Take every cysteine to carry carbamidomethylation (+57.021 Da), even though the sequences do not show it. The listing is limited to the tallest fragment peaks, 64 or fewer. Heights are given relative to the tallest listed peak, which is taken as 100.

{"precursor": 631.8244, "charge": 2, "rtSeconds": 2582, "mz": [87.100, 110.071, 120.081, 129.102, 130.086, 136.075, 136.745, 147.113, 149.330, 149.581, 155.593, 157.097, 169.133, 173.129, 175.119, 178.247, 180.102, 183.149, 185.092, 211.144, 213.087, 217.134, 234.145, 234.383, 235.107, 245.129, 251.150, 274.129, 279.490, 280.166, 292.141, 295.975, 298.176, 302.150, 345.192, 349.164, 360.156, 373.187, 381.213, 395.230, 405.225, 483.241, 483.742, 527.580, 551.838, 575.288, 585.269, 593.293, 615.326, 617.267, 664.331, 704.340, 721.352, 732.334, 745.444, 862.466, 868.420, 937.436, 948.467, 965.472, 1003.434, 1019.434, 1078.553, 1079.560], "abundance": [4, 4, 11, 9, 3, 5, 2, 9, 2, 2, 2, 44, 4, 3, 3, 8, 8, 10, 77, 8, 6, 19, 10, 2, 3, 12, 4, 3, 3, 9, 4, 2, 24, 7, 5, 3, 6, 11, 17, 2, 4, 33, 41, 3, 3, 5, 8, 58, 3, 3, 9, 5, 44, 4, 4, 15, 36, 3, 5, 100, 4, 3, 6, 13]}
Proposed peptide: SPLPFGAPDFSK - 0.99
Molecular formula: C60H87N13O17
Calculated monoisotopic mass: 1261.6343 Da
Mass error: -0.0 ppm
Cleavages seen: 9 of 11
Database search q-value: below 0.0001
Order taken from the database: S1-P2, P8-D9
Matched peaks: 120.08 imm F, 129.10 y(1)-H2O, 130.09 y(1)-NH3, 147.11 y(1), 157.10 a(2), 183.15 PL-CO internal, 185.09 b(2), 211.14 PL internal, 213.09 PD internal, 217.13 PF-CO internal, 234.15 y(2), 235.11 FS internal, 245.13 PF internal, 280.17 b(3)-H2O, 298.18 b(3), 302.15 PFG internal, 360.16 PDF internal, 373.19 PFGA internal, 381.21 y(3), 395.23 b(4), 483.24 y(9)^2, 575.29 y(5)-H2O, 585.27 PFGAPD internal, 593.29 y(5), 664.33 y(6), 721.35 y(7), 868.42 y(8), 965.47 y(9), 1078.55 y(10)

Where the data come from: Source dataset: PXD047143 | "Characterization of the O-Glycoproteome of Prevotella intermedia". The sample was sourced from Prevotella intermedia ATCC 25611 = DSM 20706. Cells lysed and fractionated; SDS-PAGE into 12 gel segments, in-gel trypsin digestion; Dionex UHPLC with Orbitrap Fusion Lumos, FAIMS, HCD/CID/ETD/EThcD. Sample details: strain: ATCC 25611. The protease here was trypsin. Acquired on Orbitrap Fusion Lumos.